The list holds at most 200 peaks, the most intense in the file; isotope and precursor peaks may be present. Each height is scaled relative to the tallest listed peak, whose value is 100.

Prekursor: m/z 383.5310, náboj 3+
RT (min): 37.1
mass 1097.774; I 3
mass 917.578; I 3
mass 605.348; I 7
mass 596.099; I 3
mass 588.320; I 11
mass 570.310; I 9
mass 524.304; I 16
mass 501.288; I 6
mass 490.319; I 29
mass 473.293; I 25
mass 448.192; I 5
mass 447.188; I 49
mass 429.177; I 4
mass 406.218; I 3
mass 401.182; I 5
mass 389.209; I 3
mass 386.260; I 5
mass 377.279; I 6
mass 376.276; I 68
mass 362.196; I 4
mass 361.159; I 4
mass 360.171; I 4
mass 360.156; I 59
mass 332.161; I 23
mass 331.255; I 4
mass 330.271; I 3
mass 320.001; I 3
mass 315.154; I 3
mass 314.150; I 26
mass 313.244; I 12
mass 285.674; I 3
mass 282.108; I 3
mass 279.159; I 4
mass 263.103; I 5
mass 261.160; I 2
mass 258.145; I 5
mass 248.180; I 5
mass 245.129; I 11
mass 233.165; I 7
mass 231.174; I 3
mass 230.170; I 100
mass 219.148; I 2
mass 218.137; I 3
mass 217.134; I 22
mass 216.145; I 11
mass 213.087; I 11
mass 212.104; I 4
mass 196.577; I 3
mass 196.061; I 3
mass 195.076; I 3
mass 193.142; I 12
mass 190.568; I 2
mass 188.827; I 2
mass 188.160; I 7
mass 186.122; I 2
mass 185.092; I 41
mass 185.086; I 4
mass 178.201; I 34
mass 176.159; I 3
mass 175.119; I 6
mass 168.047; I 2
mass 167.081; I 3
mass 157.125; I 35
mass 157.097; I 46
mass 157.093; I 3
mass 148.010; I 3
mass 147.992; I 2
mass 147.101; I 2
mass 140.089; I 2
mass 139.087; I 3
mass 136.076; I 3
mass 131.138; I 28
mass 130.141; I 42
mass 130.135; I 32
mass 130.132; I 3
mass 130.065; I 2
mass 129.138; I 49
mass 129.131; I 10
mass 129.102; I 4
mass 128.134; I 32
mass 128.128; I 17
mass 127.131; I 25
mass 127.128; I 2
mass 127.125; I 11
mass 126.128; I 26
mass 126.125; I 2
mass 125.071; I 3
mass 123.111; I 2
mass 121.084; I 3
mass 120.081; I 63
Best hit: SPFDPDNK(tmt), 99%
Mods: a TMT 6/10/11-plex tag on K8 | Theoretical neutral mass: 1147.5712 Da | Precursor mass error: -0.1 ppm | Backbone bonds with an ion: 6 of 7 | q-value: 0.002 | Protein match: Sarcosine dehydrogenase, mitochondrial (Sardh, Q99LB7) | Organism: Mus musculus | Neutral mass: 1147.571 Da | Stretches of unproven order: S1-P2
Marked peaks: whole tag = 230.17, y1 = 376.28, imm. F = 120.08, internal PFD = 360.16, reporter = 129.14, b4 = 447.19, a2 = 157.10, reporter = 130.14, b2 = 185.09, reporter = 130.14, reporter = 128.13, y2 = 490.32, reporter = 131.14, b3-H2O = 314.15, reporter = 126.13, y2-NH3 = 473.29, reporter = 127.13, b3 = 332.16, internal PF-CO = 217.13, reporter = 128.13, y3-NH3 = 588.32, internal DP = 213.09, reporter = 127.13, internal PF = 245.13, reporter = 129.13, y3 = 605.35, y1 isotope = 377.28, b4 isotope = 448.19, internal FD = 263.10, internal PFD isotope = 361.16, b4-H2O = 429.18, imm. F isotope = 121.08, b3-H2O isotope = 315.15, internal PF-CO isotope = 218.14, b2-H2O = 167.08, whole tag isotope = 231.17, reporter = 130.13, reporter = 126.13, reporter = 127.13

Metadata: In terms of species, the sample is from Mus musculus. Sample details: run type: fraction series; material: liver; genotype: Hlcs floxed; time: 24 h fasted; tmt mix: eGFP-injected control and iCre-injected Hlcs liver knockout; fraction: 9. For digestion, trypsin was used. Fragmentation by HCD; spectra measured on Orbitrap Fusion Lumos.